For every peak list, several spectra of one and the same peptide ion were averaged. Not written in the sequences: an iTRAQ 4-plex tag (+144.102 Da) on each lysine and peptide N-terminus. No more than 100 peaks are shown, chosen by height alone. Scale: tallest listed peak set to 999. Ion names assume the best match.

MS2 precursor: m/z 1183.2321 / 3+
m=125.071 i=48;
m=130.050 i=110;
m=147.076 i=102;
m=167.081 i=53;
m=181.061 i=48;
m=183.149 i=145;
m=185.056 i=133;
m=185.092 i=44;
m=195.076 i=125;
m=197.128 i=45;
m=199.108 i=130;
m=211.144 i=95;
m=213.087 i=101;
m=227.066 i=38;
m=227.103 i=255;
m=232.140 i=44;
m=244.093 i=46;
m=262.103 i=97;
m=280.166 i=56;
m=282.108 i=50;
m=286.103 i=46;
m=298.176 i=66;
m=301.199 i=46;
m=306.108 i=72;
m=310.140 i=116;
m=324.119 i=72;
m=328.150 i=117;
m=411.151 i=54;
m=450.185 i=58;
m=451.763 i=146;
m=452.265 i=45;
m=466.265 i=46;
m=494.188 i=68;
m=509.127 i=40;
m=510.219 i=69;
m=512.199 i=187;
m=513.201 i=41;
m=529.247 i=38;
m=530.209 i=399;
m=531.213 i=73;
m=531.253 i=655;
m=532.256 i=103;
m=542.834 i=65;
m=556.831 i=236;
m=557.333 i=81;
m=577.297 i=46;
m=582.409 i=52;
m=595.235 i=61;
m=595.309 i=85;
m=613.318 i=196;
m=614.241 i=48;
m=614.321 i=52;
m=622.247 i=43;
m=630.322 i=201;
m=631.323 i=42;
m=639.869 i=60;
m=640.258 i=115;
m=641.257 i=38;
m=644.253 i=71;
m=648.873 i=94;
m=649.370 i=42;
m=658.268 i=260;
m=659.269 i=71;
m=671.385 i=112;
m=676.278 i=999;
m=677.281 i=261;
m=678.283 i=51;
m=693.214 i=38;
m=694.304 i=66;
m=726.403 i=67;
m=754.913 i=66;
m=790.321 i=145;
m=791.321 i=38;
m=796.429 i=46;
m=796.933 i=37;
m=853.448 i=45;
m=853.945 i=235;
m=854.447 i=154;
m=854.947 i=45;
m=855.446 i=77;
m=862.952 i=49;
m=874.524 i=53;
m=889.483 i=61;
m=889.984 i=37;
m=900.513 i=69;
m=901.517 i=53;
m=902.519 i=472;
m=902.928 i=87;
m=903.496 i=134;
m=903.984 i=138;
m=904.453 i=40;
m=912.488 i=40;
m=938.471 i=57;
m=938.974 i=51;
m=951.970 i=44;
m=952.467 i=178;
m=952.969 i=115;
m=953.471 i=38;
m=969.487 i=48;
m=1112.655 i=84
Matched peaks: 147.076 (y1) | 262.103 (y2) | 450.185 (y4) | 676.278 (y6) | 790.321 (y7) | 232.140 (b1) | 531.253 (b4) | 630.322 (b5) | 902.519 (b6) | 451.763 (b6++) | 1112.655 (b8) | 556.831 (b8++) | 902.928 (b14++) | 952.467 (b15++) | 130.050 (y1-NH3) | 244.093 (y2-H2O) | 658.268 (y6-H2O) | 639.869 (b10-H3PO4++) | 796.429 (b13-H3PO4++) | 853.945 (b14-H3PO4++) | 301.199 (a2) | 874.524 (a6) | 167.081 (internal-PS-H2O) | 183.149 (internal-PL-CO) | 185.092 (internal-PS) | 197.128 (internal-VP) | 199.108 (internal-PE-CO) | 211.144 (internal-PL) | 213.087 (internal-PD) | 227.103 (internal-PE) | 280.166 (internal-PLS-H2O) | 298.176 (internal-PLS) | 310.140 (internal-PET-H2O) | 328.150 (internal-PET) | 530.209 (internal-PETSD) | 582.409 (internal-VKPL) | 613.318 (internal-PLSSVE) | 671.385 (internal-PSDVK) | 693.214 (internal-PS(ph)PDTD) | 452.265 (b6++ isotope) | 531.213 (internal-PETSD isotope) | 532.256 (b4 isotope) | 557.333 (b8++ isotope) | 614.321 (internal-PLSSVE isotope) | 631.323 (b5 isotope) | 659.269 (y6-H2O isotope) | 677.281 (y6 isotope) | 678.283 (y6 2nd isotope) | 791.321 (y7 isotope) | 796.933 (b13-H3PO4++ isotope) | 854.447 (b14-H3PO4++ isotope) | 854.947 (b14-H3PO4++ 2nd isotope) | 855.446 (b14-H3PO4++ 3rd isotope) | 952.969 (b15++ isotope) | 953.471 (b15++ 2nd isotope)
Sequences that fit:
  SPSDVKPLPS(ph)PDTDVPLSSVEIENPETSDQ (confidence 75%)
  SPSDVKPLPSPDT(ph)DVPLSSVEIENPETSDQ (confidence 25%)
The site of the modification is ambiguous.

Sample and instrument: The sample was obtained from Plasmodium falciparum. Fragmentation = HCD.